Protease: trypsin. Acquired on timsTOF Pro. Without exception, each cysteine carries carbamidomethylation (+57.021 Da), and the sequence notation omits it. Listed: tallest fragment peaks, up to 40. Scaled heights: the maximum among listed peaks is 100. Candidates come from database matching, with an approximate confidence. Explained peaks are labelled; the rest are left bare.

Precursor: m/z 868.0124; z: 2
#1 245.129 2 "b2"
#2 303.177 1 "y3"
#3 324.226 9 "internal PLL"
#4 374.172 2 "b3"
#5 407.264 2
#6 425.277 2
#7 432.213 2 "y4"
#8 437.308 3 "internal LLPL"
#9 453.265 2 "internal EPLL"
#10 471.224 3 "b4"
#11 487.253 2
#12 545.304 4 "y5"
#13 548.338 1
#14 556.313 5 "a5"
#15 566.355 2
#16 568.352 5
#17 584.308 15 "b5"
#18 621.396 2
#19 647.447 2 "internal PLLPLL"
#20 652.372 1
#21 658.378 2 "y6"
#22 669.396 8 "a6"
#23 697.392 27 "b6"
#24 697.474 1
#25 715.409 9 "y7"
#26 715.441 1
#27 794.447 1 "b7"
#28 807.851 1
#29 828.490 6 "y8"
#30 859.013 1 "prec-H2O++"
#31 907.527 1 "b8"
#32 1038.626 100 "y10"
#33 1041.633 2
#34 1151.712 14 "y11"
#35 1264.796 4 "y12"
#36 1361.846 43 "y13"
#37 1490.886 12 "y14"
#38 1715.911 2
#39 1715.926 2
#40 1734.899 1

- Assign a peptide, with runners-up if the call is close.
  LMEPLLPLLGLIEGAR
Confidence: 99%
Also possible: nothing close

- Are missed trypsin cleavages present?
  None present.